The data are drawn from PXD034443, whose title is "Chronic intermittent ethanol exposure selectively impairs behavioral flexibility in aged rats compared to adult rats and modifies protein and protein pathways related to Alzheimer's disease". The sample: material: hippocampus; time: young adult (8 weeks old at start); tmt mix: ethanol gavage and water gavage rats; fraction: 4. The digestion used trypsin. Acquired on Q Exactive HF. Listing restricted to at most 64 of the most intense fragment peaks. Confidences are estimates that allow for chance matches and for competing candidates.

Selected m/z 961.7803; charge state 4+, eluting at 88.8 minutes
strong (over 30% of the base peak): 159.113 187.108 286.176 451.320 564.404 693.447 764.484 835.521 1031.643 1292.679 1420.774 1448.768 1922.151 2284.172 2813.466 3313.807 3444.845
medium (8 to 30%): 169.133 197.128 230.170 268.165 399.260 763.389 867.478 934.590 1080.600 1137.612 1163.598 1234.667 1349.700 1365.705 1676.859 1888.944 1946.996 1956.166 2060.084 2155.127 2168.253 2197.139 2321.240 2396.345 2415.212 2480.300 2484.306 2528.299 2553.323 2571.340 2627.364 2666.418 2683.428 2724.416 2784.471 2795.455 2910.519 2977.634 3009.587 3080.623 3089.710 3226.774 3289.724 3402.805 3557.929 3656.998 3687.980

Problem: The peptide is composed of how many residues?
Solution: 30 residues long.

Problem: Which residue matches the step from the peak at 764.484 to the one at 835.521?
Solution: Between the peaks lies a gap of 71.037, matching alanine (A), for which the residue mass is 71.037.

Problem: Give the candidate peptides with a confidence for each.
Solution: SVVLMSHLGRPDGVPMPDK(tmtpro)YSLEPVAAELK(tmtpro) (99%)

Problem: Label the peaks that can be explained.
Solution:
y1 451.320
y2 564.404
y3 693.447
y4 764.484
y5 835.521
y6 934.590
y7 1031.643
y12 1956.166
y14 2168.253
y16 2396.345
y22 2977.634
b2 187.108
b3 286.176
b4 399.260
b8 867.478
b10 1080.600
b12 1292.679
b13 1349.700
b14 1448.768
b16 1676.859
b18 1888.944
b19 2321.240
b20 2484.306
b21 2571.340
b23 2813.466
b24 2910.519
b25 3009.587
b26 3080.623
b3-H2O 268.165
b21-H2O 2553.323
b22-H2O 2666.418
b23-H2O 2795.455
a2 159.113
a14 1420.774
int VP-CO 169.133
int VP 197.128

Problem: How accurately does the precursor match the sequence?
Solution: Using the theoretical m/z of 961.7804, one obtains an error of -0.1 ppm.

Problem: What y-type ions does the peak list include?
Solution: y1, y2, y3, y4, y5, y6, y7, y12, y14, y16 and y22.

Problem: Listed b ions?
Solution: b2, b3, b4, b8, b10, b12, b13, b14, b16, b18, b19, b20, b21, b23, b24, b25 and b26.

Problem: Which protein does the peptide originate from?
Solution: Phosphoglycerate kinase 1 (Pgk1, P16617), residues 57 to 86.